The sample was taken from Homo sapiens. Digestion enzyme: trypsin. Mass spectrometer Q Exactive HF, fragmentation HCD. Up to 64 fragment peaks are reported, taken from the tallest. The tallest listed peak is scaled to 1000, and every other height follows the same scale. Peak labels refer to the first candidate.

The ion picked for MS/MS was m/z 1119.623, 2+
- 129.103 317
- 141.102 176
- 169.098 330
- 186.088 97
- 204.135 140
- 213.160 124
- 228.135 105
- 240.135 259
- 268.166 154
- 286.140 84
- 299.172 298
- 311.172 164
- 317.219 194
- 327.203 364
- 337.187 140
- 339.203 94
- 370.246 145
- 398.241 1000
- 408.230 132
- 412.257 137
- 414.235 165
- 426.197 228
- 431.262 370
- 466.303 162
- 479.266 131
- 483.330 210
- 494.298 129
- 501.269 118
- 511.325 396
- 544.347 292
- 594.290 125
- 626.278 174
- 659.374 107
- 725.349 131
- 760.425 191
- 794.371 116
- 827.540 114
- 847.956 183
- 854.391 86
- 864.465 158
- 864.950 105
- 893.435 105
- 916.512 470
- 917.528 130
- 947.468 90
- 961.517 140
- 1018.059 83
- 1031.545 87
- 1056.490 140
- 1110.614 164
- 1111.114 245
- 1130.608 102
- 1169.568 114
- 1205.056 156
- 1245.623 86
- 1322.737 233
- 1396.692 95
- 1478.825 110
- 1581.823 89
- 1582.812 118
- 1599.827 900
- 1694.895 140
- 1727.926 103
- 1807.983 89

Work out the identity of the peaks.
129.103  y_1-H2O
186.088  int. NA
204.135  y_2
213.160  b_2
228.135  int. LN
299.172  int. LNA
317.219  y_3
327.203  b_3
370.246  a_4
398.241  b_4
412.257  int. LNAL
414.235  y_4-NH3
431.262  y_4
483.330  a_5
494.298  b_5-NH3
511.325  b_5
544.347  y_5
659.374  y_6
760.425  y_7
847.956  b_16²⁺
864.465  y_16²⁺
916.512  y_9
961.517  b_18²⁺
1018.059  b_19²⁺
1031.545  y_10
1110.614  parent-H2O²⁺
1111.114  parent-NH3²⁺
1130.608  y_11
1322.737  b_12
1478.825  b_14
1581.823  y_15-H2O
1582.812  y_15-NH3
1599.827  y_15
1694.895  b_16
1727.926  y_16
1807.983  b_17

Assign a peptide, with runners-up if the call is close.
VLNALKPEKDVDGVTDINLGK
How sure: 0.99